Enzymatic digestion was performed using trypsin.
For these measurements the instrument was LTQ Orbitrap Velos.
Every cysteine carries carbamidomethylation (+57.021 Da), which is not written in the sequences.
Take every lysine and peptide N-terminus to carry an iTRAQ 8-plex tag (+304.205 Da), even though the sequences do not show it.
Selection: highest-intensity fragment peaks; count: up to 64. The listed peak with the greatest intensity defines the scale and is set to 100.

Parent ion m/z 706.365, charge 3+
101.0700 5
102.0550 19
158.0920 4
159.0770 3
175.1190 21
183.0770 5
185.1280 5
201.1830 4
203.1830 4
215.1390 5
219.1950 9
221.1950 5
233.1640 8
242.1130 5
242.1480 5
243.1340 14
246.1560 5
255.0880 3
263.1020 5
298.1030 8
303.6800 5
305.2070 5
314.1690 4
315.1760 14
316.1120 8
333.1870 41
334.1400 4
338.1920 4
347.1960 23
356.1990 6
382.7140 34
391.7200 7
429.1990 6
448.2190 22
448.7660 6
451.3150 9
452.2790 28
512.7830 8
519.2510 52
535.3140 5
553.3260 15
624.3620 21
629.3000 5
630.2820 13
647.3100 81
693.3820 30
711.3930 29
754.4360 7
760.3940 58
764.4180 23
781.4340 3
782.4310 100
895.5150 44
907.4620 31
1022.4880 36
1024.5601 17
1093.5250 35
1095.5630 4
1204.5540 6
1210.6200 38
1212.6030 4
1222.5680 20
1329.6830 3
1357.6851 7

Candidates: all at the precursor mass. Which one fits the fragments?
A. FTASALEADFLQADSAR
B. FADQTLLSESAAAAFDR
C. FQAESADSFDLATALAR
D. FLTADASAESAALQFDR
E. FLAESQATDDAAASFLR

Answer: A (FTASALEADFLQADSAR). b and y ions matched in the spectrum: 20 for A, 2 for B, 3 for C, 4 for D and 2 for E.

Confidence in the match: 99%
Ion assignments: 101.07 imm(Q), 102.06 imm(E), 158.09 y1-NH3, 159.08 int AS, 175.12 y1, 185.13 int AL, 215.14 int LE-CO, 242.15 int LQ, 243.13 int LE, 246.16 y2, 263.10 int DF, 298.10 int EAD-H2O, 314.17 int ALE, 315.18 y3-H2O, 316.11 int EAD, 333.19 y3, 334.14 int ADF, 429.20 int LEAD, 448.22 y4, 452.28 b1, 519.25 y5, 535.31 b2-H2O, 553.33 b2, 624.36 b3, 629.30 y6-H2O, 630.28 y6-NH3, 647.31 y6, 693.38 b4-H2O, 711.39 b4, 754.44 a5, 760.39 y7, 764.42 b5-H2O, 782.43 b5, 895.52 b6, 907.46 y8, 1022.49 y9, 1024.56 b7, 1093.53 y10, 1204.55 y11-H2O, 1210.62 b9, 1222.57 y11, 1357.69 b10